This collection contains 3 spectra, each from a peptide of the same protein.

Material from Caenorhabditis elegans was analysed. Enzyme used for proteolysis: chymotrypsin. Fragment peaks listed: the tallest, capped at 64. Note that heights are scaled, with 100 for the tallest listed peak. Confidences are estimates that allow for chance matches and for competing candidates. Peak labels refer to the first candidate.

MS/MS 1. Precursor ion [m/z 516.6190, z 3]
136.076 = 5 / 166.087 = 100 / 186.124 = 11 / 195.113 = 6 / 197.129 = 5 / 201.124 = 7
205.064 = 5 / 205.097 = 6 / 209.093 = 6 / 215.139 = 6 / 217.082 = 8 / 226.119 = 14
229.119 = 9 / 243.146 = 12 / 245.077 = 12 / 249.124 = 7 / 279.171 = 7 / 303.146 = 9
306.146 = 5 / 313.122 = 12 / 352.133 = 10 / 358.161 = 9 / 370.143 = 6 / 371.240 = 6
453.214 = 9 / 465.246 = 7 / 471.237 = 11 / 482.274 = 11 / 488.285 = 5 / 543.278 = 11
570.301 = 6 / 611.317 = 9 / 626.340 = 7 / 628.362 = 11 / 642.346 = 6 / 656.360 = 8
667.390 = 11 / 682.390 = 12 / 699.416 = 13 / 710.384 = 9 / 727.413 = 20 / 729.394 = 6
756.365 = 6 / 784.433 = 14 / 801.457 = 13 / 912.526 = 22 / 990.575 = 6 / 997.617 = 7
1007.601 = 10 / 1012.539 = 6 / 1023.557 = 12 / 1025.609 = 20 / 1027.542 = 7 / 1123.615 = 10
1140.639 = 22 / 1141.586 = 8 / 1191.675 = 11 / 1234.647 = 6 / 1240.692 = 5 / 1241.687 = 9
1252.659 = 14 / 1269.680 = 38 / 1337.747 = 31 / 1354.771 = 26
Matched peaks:
| m/z | ion |
|---|---|
| 166.087 | y1 |
| 186.124 | b3^2 |
| 201.124 | ID-CO internal |
| 217.082 | DE-CO internal |
| 226.119 | b2-NH3 |
| 229.119 | ID internal |
| 243.146 | b2 |
| 245.077 | DE internal |
| 279.171 | y2 |
| 358.161 | IDE internal |
| 371.240 | b3 |
| 482.274 | b4-H2O |
| 611.317 | b5-NH3 |
| 626.340 | b11-H2O^2 |
| 699.416 | a6 |
| 710.384 | y12^2 |
| 727.413 | b6 |
| 784.433 | b7 |
| 912.526 | b8 |
| 997.617 | a9 |
| 1007.601 | b9-H2O |
| 1025.609 | b9 |
| 1123.615 | b10-NH3 |
| 1140.639 | b10 |
| 1241.687 | a11 |
| 1252.659 | b11-NH3 |
| 1269.680 | b11 |
Proposed peptide: KNKEQVGKIDEIF
Match confidence: secure, 99%

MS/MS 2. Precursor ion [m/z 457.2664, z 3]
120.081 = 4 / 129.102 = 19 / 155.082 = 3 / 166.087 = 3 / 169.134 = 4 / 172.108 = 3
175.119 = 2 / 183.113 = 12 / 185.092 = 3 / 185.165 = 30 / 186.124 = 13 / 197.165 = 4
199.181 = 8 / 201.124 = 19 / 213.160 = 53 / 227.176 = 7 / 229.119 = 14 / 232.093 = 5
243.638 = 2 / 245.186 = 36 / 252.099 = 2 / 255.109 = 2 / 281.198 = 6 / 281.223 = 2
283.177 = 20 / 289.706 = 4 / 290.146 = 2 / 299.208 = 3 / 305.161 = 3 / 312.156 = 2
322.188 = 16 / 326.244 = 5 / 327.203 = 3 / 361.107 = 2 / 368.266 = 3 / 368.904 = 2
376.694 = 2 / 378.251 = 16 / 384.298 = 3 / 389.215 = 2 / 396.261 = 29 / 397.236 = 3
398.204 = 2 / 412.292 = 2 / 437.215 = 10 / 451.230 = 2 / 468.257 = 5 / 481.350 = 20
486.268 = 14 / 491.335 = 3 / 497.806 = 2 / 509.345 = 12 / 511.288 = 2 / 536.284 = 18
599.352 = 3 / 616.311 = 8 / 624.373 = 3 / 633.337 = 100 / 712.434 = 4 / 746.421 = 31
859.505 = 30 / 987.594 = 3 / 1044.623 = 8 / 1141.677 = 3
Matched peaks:
| m/z | ion |
|---|---|
| 120.081 | immonium F |
| 155.082 | PG internal |
| 166.087 | y1 |
| 186.124 | GK internal |
| 199.181 | LL-CO internal |
| 201.124 | a2 |
| 227.176 | LL internal |
| 229.119 | b2 |
| 283.177 | PGK internal |
| 299.208 | GKL internal |
| 305.161 | y2-NH3 |
| 312.156 | PVD internal |
| 322.188 | y2 |
| 396.261 | PGKL internal |
| 398.204 | DPGK internal |
| 412.292 | GKLL internal |
| 437.215 | y3 |
| 468.257 | PVDR internal |
| 509.345 | PGKLL internal |
| 511.288 | b5 |
| 536.284 | y4 |
| 616.311 | y5-NH3 |
| 624.373 | b6 |
| 633.337 | y5 |
| 746.421 | y6 |
| 859.505 | y7 |
| 987.594 | y8 |
| 1044.623 | y9 |
| 1141.677 | y10 |
Proposed peptide: IDPGKLLPVDRF
Match confidence: secure, 99%

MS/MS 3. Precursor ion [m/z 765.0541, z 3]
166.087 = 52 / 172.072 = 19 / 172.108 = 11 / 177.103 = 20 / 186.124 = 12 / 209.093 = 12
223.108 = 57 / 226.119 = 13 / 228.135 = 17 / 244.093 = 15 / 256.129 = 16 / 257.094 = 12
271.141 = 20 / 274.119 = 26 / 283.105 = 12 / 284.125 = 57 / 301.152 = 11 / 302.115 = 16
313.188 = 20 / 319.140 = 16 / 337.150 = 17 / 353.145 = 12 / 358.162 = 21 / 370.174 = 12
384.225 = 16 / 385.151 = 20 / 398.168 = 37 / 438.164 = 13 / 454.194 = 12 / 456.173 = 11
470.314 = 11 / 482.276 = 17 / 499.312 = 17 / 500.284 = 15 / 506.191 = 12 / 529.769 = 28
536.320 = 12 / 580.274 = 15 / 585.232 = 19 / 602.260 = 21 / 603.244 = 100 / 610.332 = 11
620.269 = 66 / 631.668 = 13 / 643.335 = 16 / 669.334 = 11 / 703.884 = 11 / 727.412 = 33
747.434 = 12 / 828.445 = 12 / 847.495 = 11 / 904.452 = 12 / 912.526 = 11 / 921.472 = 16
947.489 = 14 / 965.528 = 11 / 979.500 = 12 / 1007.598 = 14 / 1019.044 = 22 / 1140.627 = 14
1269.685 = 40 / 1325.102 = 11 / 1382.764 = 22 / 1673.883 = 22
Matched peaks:
| m/z | ion |
|---|---|
| 166.087 | y1 |
| 172.072 | NG internal |
| 186.124 | b3^2 |
| 223.108 | y2 |
| 226.119 | b2-NH3 |
| 228.135 | QV internal |
| 244.093 | EN internal |
| 284.125 | PGE internal |
| 319.140 | y3-H2O |
| 337.150 | y3 |
| 358.162 | IDE internal |
| 398.168 | PGEN internal |
| 482.276 | b4-H2O |
| 500.284 | b4 |
| 506.191 | y5-NH3 |
| 602.260 | y6-H2O |
| 603.244 | y6-NH3 |
| 610.332 | b5-H2O |
| 620.269 | y6 |
| 727.412 | b6 |
| 828.445 | b15-H2O^2 |
| 912.526 | b8 |
| 1007.598 | b9-H2O |
| 1269.685 | b11 |
| 1382.764 | b12 |
| 1673.883 | b15 |
Proposed peptide: KNKEQVGKIDEIFGSPGENGF
Match confidence: secure, 99%

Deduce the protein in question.
Probable H/ACA ribonucleoprotein complex subunit 1-like protein (garr-1, Q9TYK1).

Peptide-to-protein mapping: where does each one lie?
KNKEQVGKIDEIF (93-105), KNKEQVGKIDEIFGSPGENGF (93-113), IDPGKLLPVDRF (134-145).

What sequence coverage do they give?
Coverage: 33 of 244 residues, 14%.